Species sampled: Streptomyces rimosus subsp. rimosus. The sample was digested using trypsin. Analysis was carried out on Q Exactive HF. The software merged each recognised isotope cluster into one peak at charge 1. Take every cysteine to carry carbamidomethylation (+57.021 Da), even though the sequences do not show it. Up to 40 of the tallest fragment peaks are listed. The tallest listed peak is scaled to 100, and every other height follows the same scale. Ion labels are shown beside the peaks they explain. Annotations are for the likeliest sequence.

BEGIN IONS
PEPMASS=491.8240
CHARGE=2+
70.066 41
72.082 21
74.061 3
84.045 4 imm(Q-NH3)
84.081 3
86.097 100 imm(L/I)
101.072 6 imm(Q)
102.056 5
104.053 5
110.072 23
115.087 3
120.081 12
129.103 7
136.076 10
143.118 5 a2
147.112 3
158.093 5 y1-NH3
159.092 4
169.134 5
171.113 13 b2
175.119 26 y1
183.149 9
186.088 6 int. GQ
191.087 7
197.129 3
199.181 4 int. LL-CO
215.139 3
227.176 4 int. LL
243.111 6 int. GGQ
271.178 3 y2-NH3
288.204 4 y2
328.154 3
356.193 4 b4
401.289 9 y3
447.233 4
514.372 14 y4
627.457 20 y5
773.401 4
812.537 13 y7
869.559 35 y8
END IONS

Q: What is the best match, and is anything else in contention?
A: LGGQLLLLR
Certainty: very strong, 99%
Other possibilities: -

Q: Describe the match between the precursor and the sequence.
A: The mass error is -0.1 ppm, as the calculated m/z is 491.8240.

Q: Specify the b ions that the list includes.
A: b2 and b4.